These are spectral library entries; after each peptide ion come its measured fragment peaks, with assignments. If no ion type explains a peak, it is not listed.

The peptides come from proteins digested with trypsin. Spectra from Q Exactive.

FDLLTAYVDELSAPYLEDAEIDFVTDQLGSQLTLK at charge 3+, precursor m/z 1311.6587
(361.244 31%) y3
(374.208 10%) int PYL
(376.186 22%) b3
(474.328 23%) y4
(503.249 16%) int PYLE
(590.320 8%) b5
(602.391 10%) y5
(618.276 27%) int PYLED
(643.345 15%) b6-H2O
(661.361 17%) b6
(689.420 21%) y6
(746.441 75%) y7
(806.409 9%) b7-H2O
(824.418 19%) b7
(859.526 28%) y8
(905.473 14%) b8-H2O
(923.489 19%) b8
(970.562 9%) y9-NH3
(987.585 22%) y9
(1102.610 36%) y10
(1149.550 10%) b10-H2O
(1167.560 23%) b10
(1203.660 100%) y11
(1262.630 9%) b11-H2O
(1280.640 19%) b11
(1302.730 42%) y12
(1349.660 9%) b12-H2O
(1420.700 15%) b13-H2O
(1438.710 8%) b13
(1449.800 31%) y13
(1564.820 67%) y14
(1677.910 26%) y15
(1806.950 17%) y16
(1877.990 10%) y17
(1993.010 11%) y18
(2122.070 9%) y19
Est. probability: 0.99

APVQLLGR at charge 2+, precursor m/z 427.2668
(101.072 6%) Q immonium
(141.102 46%) a2
(169.097 56%) b2
(169.134 44%) int PV-CO
(175.119 21%) y1
(197.129 25%) int PV
(228.133 5%) int VQ
(232.141 17%) y2
(268.165 7%) b3
(325.188 18%) int PVQ
(345.225 24%) y3
(383.234 11%) y7-NH3 2+
(391.748 100%) y7 2+
(396.226 4%) b4
(438.271 4%) int PVQL
(458.310 41%) y4
(569.340 7%) y5-NH3
(586.368 82%) y5
(685.436 66%) y6
(782.489 5%) y7
Est. probability: 0.99